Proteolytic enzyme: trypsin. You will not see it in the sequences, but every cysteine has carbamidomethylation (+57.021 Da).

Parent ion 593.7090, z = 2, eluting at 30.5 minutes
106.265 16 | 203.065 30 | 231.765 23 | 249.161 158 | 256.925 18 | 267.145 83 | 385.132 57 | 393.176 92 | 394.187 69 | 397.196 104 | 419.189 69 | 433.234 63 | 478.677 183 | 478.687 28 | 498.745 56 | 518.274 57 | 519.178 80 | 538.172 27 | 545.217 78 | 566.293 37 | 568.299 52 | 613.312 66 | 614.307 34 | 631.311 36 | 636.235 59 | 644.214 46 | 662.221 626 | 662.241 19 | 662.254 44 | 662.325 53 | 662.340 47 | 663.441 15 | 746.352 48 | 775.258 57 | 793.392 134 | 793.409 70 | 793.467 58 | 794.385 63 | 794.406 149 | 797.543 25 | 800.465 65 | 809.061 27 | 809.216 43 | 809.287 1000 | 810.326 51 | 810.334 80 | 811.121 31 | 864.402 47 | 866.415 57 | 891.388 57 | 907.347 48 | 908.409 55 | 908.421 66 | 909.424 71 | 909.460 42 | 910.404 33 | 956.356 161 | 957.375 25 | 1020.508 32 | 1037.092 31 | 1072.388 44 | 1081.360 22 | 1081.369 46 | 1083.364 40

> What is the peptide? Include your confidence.
DDFFY(ph)EDR (99%)

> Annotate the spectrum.
809.29 [y5], 662.22 [y4], 478.68 [y6++], 956.36 [y6], 419.19 [y3], 644.21 [y4-H2O], 203.07 [a2], 538.17 [int FFY(ph)]